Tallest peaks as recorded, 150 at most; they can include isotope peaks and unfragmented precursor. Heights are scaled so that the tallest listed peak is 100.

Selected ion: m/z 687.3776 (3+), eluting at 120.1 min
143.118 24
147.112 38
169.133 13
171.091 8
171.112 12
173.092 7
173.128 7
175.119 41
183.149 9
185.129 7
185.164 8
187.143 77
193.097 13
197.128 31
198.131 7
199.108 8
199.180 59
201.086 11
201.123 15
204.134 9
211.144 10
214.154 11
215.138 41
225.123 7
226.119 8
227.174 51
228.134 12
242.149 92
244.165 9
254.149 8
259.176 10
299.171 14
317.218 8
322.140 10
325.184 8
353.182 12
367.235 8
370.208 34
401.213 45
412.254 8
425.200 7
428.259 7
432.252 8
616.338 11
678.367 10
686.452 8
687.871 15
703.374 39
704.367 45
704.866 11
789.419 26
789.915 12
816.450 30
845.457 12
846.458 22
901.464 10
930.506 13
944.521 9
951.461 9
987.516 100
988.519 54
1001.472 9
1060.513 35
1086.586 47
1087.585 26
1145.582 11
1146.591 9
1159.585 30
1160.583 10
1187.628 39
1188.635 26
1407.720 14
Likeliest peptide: GAIQLGIGYTVGNLSSKPER
Confidence: very high, 99%
Other candidates: n/a
Modified residues: none
Formula: C90H150N26O29
Calculated mass: 2059.1062 Da
Precursor mass error: +2.3 ppm
Share of listed intensity explained: 56%
Bonds covered: 13 of 19
Organism: Mus musculus
Fragment ions:
  143.12 internal LG-CO
  171.11 internal LG
  173.13 internal TV-CO
  175.12 y1
  185.13 internal AI
  201.12 internal TV
  214.15 a3
  228.13 internal NL
  242.15 b3
  299.17 internal QLG
  322.14 internal GYT
  353.18 b4-NH3
  370.21 b4
  401.21 y3
  412.25 internal IQLG
  616.34 y5
  703.37 y6
  704.37 y13 2+
  704.87 y13 2+ isotope
  789.42 y15 2+
  789.92 y15 2+ isotope
  816.45 y7
  901.46 y17-NH3 2+
  930.51 y8
  987.52 y9
  988.52 y9 isotope
  1086.59 y10
  1087.59 y10 isotope
  1187.63 y11
  1188.64 y11 isotope
  1407.72 y13

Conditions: Material from Mus musculus was analysed. Sample details: material: whole brain lysate immunoprecipitate; treatment: anti-Gαo IP, GDP; dose: 100 µM nucleotide; extract: gel plug in-gel tryptic digest. Enzymatic digestion was performed using trypsin. Spectra were acquired on Q Exactive Plus.